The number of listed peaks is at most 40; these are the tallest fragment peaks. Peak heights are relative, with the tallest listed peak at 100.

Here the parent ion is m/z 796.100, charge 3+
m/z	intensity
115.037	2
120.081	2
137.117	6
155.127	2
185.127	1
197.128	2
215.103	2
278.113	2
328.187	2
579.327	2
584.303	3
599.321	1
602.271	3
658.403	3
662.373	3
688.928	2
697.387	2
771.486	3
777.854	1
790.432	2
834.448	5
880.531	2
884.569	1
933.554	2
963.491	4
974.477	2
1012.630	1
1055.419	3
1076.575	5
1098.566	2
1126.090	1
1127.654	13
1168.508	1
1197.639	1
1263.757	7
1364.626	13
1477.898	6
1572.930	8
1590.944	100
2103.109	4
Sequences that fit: {"K[Label:13C(6)15N(2)]FDVNTSAVQVLIEHIGNLDR[Label:13C(6)15N(4)]": "fairly high"}
Modifications: a heavy SILAC label on K1 and a heavy SILAC label on R21; Formula: C92[13C]12H170N24[15N]6O33; Backbone bonds with an ion: 9 of 20; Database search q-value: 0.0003; From protein: Clathrin heavy chain 1 (CLTC, Q00610); Organism: Homo sapiens; Order not fixed by the main ion series: K1-F2, D3-Q10, G17-D20
Explained peaks:
ion	m/z
y1	185.127
y5	584.303
y6	697.387
y7	834.448
y8	963.491
y9	1076.575
y19	2103.109
b10	1098.566
b11	1197.639
b11++	599.321
precursor-NH3+++	790.432
immonium F	120.081

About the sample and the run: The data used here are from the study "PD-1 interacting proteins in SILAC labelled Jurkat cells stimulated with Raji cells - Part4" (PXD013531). The sample under study is from Homo sapiens. The sample: strain: Jurkat T cells with heavy-labelled Raji B cells; material: PD-1-OST affinity-purified complexes from cell lysate; extract: Strep-Tactin affinity purification. Cleaved with trypsin. Data acquired on Orbitrap Fusion Lumos. Where isotope peaks gave a fragment's charge, it was converted to its singly charged m/z.